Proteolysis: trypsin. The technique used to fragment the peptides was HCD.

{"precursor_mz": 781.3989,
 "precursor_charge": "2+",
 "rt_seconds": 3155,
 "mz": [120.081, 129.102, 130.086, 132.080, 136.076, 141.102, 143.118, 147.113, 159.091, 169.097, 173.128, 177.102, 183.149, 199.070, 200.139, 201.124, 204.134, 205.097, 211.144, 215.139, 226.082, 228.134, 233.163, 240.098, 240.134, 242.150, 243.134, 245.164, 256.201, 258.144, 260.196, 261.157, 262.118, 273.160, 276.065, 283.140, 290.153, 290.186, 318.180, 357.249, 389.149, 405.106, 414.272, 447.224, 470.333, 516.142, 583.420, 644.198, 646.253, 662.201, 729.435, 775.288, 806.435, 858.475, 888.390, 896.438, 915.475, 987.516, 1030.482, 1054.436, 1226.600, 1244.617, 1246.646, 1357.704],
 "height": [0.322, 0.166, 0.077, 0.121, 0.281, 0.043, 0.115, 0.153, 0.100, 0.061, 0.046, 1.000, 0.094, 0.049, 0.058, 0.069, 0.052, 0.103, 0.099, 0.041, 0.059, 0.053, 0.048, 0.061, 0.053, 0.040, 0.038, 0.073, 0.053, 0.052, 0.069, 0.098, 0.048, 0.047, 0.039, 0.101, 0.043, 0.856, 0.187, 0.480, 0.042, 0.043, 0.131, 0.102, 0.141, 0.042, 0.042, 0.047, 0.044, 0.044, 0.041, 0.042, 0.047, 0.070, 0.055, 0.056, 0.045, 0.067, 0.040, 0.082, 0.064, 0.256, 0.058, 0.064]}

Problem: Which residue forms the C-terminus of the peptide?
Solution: Residue: lysine (K).

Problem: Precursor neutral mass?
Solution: The value is 1560.783 Da, the product of (m/z − 1.00728) and 2.

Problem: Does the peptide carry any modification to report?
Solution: Yes, list carbamidomethylation on the N-terminus and carbamidomethylation on C6.

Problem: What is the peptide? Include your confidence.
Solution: [Carbamidomethyl]-FLEQEC[Carbamidomethyl]DILPLK (good)

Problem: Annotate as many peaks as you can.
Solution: F immonium at 120.081 | y1-H2O at 129.102 | y1-NH3 at 130.086 | y1 at 147.113 | a1 at 177.102 | int(LP-CO) at 183.149 | b1 at 205.097 | int(LP) at 211.144 | int(LE-CO) at 215.139 | int(LE) at 243.134 | y2 at 260.196 | int(C[Carbamidomethyl]D) at 276.065 | a2 at 290.186 | b2 at 318.180 | y3 at 357.249 | int(C[Carbamidomethyl]DI) at 389.149 | int(EC[Carbamidomethyl]D) at 405.106 | b3 at 447.224 | y4 at 470.333 | y5 at 583.420 | y7 at 858.475 | y8 at 987.516 | y10-H2O at 1226.600 | y10 at 1244.617 | y11 at 1357.704

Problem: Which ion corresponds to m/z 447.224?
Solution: The ion b3 accounts for m/z 447.224: the first 3 residues (FLE), charge 1+.

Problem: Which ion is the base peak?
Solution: The signal at m/z 177.102 corresponds to a1, namely the first residue (F), charge 1+, minus CO.

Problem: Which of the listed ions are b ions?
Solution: b1, b2 and b3.

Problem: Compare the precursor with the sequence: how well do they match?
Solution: Calculated m/z 781.4002 implies an error of -1.6 ppm.